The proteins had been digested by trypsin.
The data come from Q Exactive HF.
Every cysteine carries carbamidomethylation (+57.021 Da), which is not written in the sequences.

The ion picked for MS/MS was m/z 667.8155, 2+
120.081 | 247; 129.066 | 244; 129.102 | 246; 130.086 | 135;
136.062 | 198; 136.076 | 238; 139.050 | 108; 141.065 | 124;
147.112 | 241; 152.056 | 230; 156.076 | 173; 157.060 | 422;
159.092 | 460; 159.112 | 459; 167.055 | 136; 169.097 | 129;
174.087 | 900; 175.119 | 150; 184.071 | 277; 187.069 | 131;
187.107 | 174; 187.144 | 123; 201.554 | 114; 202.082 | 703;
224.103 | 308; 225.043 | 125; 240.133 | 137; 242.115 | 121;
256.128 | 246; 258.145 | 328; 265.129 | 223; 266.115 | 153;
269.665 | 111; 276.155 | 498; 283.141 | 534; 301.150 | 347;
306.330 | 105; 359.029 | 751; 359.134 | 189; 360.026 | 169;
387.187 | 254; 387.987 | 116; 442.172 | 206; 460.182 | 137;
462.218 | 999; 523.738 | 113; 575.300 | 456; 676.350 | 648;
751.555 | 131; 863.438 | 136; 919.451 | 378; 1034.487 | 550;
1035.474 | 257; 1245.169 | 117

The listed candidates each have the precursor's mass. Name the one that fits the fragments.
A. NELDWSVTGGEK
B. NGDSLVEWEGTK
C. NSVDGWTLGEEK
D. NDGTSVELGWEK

NSVDGWTLGEEK, option C. In terms of matched b and y ions, the counts are 3 for A, 1 for B, 8 for C and 2 for D.

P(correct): 99%
Fragment matches: 129.102 [y1-H2O], 130.086 [y1-NH3], 147.112 [y1], 159.092 [Imm-W], 159.112 [internal SV-CO], 169.097 [internal SV-H2O], 174.087 [a2], 184.071 [b2-H2O], 187.069 [internal GE], 187.107 [internal SV], 202.082 [b2], 258.145 [y2-H2O], 276.155 [y2], 283.141 [b3-H2O], 301.150 [b3], 359.134 [internal DGW], 387.187 [y3-H2O], 460.182 [internal DGWT], 462.218 [y4], 575.300 [y5], 676.350 [y6], 919.451 [y8]